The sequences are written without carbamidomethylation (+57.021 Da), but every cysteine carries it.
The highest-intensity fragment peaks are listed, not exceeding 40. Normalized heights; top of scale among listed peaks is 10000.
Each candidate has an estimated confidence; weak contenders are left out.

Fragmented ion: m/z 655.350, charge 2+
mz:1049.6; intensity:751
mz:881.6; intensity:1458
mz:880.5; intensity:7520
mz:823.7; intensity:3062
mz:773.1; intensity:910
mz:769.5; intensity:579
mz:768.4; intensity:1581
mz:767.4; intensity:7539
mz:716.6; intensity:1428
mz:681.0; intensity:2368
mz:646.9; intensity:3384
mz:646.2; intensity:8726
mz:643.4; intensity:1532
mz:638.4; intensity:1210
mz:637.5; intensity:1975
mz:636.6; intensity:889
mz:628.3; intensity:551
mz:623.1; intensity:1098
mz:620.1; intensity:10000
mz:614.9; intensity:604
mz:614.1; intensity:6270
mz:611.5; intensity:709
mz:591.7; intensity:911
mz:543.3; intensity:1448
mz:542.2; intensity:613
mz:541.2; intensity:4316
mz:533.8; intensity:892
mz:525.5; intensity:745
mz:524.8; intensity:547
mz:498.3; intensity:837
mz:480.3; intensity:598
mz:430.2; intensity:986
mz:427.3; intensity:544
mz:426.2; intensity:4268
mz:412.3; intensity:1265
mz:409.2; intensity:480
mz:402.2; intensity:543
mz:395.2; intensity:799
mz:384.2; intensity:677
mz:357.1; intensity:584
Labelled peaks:
620.1: y11(2+)
646.2: parent-H2O(2+)
767.4: y6
880.5: y7
541.2: y4
426.2: y3
768.4: y6 isotope
881.6: y7 isotope
543.3: b6
412.3: b5-H2O
430.2: b5
591.7: y10(2+)
533.8: y9(2+)
1049.6: y9-NH3
384.2: y6(2+)
542.2: y4 isotope
628.3: a7
524.8: y9-H2O(2+)
427.3: y3 isotope
402.2: a5
409.2: y3-NH3
Likeliest peptide: AGDSVILIDNHR
Reliability: near certain, 99%
Mods: none
Calculated mass: 1308.6786 Da
Share of listed intensity explained: 65%
From protein: Alanine racemase (alr, A6QIR5)
Neutral mass: 1308.685 Da
Stretches of unproven order: S4-V5, N10-R12

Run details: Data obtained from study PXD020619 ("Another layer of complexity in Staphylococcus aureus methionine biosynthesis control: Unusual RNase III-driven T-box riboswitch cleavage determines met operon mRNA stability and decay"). The material is from Staphylococcus aureus subsp. aureus str. Newman. The sample: strain: Newman; material: cells; medium: chemically defined medium without methionine; treatment: methionine addition after methionine deprivation; dose: 10 mM methionine; time: 60 min after methionine addition; method: Orbitrap Elite, label-free. For digestion, trypsin was used. Fragmentation: CID. Low-resolution MS/MS; allow 0.5 m/z on fragment masses.